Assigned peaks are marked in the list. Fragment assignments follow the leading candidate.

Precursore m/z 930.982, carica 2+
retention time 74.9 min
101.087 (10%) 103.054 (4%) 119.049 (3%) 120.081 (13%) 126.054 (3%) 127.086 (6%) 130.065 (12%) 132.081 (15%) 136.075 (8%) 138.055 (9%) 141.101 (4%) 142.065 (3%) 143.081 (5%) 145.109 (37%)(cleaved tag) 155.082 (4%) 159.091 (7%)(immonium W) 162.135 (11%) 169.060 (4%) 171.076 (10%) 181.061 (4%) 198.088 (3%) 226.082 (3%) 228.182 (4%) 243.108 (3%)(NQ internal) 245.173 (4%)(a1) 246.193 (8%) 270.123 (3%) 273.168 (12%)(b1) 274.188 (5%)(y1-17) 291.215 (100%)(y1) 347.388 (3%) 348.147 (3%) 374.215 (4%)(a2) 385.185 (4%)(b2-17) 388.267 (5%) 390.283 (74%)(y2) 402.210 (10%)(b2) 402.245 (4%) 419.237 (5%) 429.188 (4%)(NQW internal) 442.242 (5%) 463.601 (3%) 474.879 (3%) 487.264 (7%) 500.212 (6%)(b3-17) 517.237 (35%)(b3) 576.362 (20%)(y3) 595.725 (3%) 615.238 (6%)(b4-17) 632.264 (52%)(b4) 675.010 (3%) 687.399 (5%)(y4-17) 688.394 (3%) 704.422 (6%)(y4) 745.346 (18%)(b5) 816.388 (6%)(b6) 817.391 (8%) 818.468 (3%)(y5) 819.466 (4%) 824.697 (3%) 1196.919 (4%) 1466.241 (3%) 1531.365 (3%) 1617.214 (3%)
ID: [+144.1021]-QEDDLANINQWVK[+144.1021]
ID confidence: very high
PTMs: an iTRAQ 4-plex tag on the N-terminus and an iTRAQ 4-plex tag on K13
Molecular formula: C76[13C]6H129N21[15N]2O26
Explained intensity: 65%
Backbone bonds with an ion: 11 of 12
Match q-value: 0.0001
Source protein: Alpha-2-antiplasmin (SERPINF2, P08697)
Position in protein: 197-209
Taxon: Homo sapiens

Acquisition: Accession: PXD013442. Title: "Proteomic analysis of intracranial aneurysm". Sample from Homo sapiens. Protein cleavage by trypsin. Fragmentation was carried out by HCD, with LTQ Orbitrap as the instrument.